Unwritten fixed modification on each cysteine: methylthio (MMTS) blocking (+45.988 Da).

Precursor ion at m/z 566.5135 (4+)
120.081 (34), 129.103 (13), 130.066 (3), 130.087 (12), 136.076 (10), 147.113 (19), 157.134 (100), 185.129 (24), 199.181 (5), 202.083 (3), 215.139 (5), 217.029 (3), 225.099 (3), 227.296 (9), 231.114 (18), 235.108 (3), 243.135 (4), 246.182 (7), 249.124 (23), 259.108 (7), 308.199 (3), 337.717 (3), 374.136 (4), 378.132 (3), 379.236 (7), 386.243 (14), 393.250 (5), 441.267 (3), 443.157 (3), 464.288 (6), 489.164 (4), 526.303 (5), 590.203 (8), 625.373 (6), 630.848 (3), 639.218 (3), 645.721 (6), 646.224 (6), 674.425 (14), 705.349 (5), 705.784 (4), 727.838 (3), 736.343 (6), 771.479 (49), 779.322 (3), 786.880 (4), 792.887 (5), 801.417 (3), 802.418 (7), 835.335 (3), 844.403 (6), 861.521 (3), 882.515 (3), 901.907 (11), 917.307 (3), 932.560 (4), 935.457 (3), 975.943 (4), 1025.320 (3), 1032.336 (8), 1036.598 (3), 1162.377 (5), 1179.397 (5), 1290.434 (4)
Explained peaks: y1 +K = 147.113, y2 +V = 246.182, y3 +F = 393.250, y4 +A = 464.288, y6 +PI = 674.425, y6++ = 337.717, y7 +P = 771.479, y7++ = 386.243, y9 +HQ = 1036.598, y11++ +HS = 630.848, y12++ +C = 705.349, y13++ +Y = 786.880, y15++ +DD = 901.907, b2 +AI = 185.129, y1-H2O = 129.103, y1-NH3 = 130.087, y8-NH3 = 882.515, b14-NH3++ = 835.335, a2 = 157.134, int(IE-CO) = 215.139, int(HS) = 225.099, int(IE) = 243.135, int(PPI) = 308.199, int(FDD) = 378.132, int(PPIA) = 379.236, int(PPIAF) = 526.303, int(PPIAFV) = 625.373, immonium F = 120.081, immonium Y = 136.076
Ranked matches:
1. AIEFDDYCHSHQPPIAFVK | very strong, 99%
Modifications: only the fixed ones; Elemental formula: C103H147N25O29S2; Calculated mass: 2262.0238 Da; Mass error: +0.5 ppm; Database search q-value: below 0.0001; Residues whose order the peaks leave open: A1-I2, E3-F4, H9-S10, H11-Q12, P14-I15

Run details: The biological material was derived from Arabidopsis thaliana. Sample details: strain: Col-0; material: seedlings, 7-day-old; extract: streptavidin pull-down of biotinylated proteins, on-bead trypsin digest. Enzyme used for proteolysis: trypsin. Acquisition: HCD on Orbitrap Exploris 480.